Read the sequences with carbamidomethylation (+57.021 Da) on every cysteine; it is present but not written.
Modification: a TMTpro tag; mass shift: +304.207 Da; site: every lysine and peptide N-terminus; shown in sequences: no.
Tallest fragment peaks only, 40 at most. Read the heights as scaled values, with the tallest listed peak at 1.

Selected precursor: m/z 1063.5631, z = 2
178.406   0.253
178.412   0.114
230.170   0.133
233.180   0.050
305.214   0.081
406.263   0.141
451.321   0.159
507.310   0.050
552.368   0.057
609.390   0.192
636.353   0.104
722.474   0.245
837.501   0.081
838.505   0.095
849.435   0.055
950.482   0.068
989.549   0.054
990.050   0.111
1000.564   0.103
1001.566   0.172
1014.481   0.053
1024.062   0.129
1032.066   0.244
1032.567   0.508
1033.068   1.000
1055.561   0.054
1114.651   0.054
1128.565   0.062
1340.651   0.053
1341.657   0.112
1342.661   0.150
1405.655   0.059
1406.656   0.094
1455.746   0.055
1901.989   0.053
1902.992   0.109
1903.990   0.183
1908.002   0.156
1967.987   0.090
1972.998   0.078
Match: TTEM(+15.99)ETIYDLGTK
Posterior probability: 99%
Monoisotopic mass: 2125.1110 Da; Protein: RuvB-like 2 (RUVBL2, Q9Y230); Position in protein: 165-177; Protein's organism: Homo sapiens; Precursor neutral mass: 2125.112 Da; Order not fixed by the main ion series: M4-I7
Peak identities:
178.406   0.253 [n/a]
178.412   0.114 [n/a]
230.170   0.133 [n/a]
233.180   0.050 [n/a]
305.214   0.081 [whole tag]
406.263   0.141 [b1]
451.321   0.159 [y1]
507.310   0.050 [b2]
552.368   0.057 [y2]
609.390   0.192 [y3]
636.353   0.104 [b3]
722.474   0.245 [y4]
837.501   0.081 [y5]
838.505   0.095 [n/a]
849.435   0.055 [n/a]
950.482   0.068 [n/a]
989.549   0.054 [n/a]
990.050   0.111 [n/a]
1000.564   0.103 [y6]
1001.566   0.172 [n/a]
1014.481   0.053 [n/a]
1024.062   0.129 [n/a]
1032.066   0.244 [n/a]
1032.567   0.508 [n/a]
1033.068   1.000 [n/a]
1055.561   0.054 [n/a]
1114.651   0.054 [n/a]
1128.565   0.062 [n/a]
1340.651   0.053 [b9-CH4SO]
1341.657   0.112 [n/a]
1342.661   0.150 [n/a]
1405.655   0.059 [n/a]
1406.656   0.094 [n/a]
1455.746   0.055 [n/a]
1901.989   0.053 [n/a]
1902.992   0.109 [n/a]
1903.990   0.183 [n/a]
1908.002   0.156 [n/a]
1967.987   0.090 [n/a]
1972.998   0.078 [n/a]

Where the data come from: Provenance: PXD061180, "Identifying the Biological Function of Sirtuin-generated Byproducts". Material from Homo sapiens was analysed. Conditions of this sample: strain: HCT116; material: cell lysate; extract: soluble fraction after 48-58 °C heat gradient; multiplexed treatments: water control, O-acetyl-ADP-ribose, ADP-ribose, nicotinamide, NAD, AMP (1 mM each). Proteolysis was carried out with trypsin. The measurements used Orbitrap Fusion Lumos as the mass spectrometer and HCD for fragmentation.